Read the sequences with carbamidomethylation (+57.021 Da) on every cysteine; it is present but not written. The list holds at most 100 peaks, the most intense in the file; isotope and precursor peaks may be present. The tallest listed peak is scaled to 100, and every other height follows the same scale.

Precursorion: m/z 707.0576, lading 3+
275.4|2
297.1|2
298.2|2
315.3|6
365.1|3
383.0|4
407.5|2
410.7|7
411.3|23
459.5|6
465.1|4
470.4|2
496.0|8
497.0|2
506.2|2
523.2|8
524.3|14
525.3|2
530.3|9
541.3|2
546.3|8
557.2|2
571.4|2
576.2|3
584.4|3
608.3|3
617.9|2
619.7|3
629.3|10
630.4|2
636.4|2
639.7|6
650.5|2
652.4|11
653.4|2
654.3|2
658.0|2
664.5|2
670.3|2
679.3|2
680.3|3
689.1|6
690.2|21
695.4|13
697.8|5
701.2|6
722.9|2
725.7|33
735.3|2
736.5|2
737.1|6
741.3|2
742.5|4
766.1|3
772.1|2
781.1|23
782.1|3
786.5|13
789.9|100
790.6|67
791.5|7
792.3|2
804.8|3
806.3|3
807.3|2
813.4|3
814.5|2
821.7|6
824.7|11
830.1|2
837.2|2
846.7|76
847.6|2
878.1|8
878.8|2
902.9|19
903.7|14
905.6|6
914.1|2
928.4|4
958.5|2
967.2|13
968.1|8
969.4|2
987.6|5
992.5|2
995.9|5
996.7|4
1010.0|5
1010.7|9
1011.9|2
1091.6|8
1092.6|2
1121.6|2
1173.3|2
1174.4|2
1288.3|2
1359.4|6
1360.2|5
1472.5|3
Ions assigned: y4 at 459.5, y5 +A at 530.3, y6 +V at 629.3, y7 +L at 742.5, y8 +A at 813.4, y9 +D at 928.4, y10 +Y at 1091.6, y10(2+) at 546.3, y12(2+) +TW at 690.2, y13(2+) +A at 725.7, y14(2+) +E at 789.9, y15(2+) +I at 846.7, y16(2+) +L at 902.9, y17(2+) +E at 967.2, b6 at 670.3, y14-H2O(2+) at 781.1, b3-H2O at 297.1, b4-NH3 at 411.3, b5-H2O at 523.2, b5-NH3 at 524.3, b6-H2O at 652.4, b14-H2O(2+) at 786.5, b5-NH3 isotope at 525.3, y6 isotope at 630.4, b6-H2O isotope at 653.4, y8 isotope at 814.5, y10 isotope at 1092.6
Putative IDs: {"QGELIEATWYDALVAIAKK": "99%"}
Modifications: none; Calculated monoisotopic mass: 2118.1361 Da; Precursor error: +7.0 ppm; Matched intensity: 55%; Bond coverage: 13 of 18; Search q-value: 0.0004; Neutral mass: 2118.151 Da; Order not shown by the fragments: Q1-G2, T8-W9, I16-K19

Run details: The study's record names Acetobacterium wieringae and Anaerotignum neopropionicum DSM 3847. Protease: trypsin. Measured on LTQ Orbitrap (CID). Fragment tolerance: 0.5 m/z.